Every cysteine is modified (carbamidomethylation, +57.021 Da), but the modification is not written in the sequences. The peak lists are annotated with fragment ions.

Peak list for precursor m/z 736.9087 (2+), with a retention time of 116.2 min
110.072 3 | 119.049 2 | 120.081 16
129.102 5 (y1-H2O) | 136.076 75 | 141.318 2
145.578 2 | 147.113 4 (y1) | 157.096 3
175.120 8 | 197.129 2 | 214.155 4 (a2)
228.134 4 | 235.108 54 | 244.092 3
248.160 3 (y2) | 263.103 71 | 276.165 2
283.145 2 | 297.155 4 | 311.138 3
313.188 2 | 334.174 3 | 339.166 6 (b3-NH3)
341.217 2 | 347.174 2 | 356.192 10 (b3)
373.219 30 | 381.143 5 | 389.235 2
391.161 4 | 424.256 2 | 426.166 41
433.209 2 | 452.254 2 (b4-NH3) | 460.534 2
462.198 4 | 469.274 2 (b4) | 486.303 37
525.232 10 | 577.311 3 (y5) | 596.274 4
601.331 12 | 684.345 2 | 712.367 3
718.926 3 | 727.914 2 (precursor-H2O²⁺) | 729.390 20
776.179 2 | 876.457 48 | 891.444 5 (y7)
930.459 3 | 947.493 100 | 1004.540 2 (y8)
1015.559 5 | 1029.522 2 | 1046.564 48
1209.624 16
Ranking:
#1 QLNLIWQLTDTK - high, 90%
Formula: C67H109N17O20
Theoretical neutral mass: 1471.8035 Da
Error: -0.4 ppm
Bonds covered: 6 of 11
Order not shown by the fragments: Q1-N3, W6-Q7, L8-D10
Another precursor seems to contribute: DFYVAFQDLPTR/2 at m/z 736.36, with 175.120: y1; 263.103: b2; 276.165: y2; 373.219: y3; 426.166: b3; 486.303: y4; 525.232: b4; 596.274: b5; 601.331: y5; 729.390: y6; 876.457: y7; 947.493: y8; 1046.564: y9; 1209.624: y10

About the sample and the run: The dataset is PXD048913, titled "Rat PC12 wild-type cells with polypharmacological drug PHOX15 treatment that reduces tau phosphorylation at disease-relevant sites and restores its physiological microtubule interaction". The sample material stems from Rattus norvegicus. Protease used: trypsin. Source instrument: Q Exactive.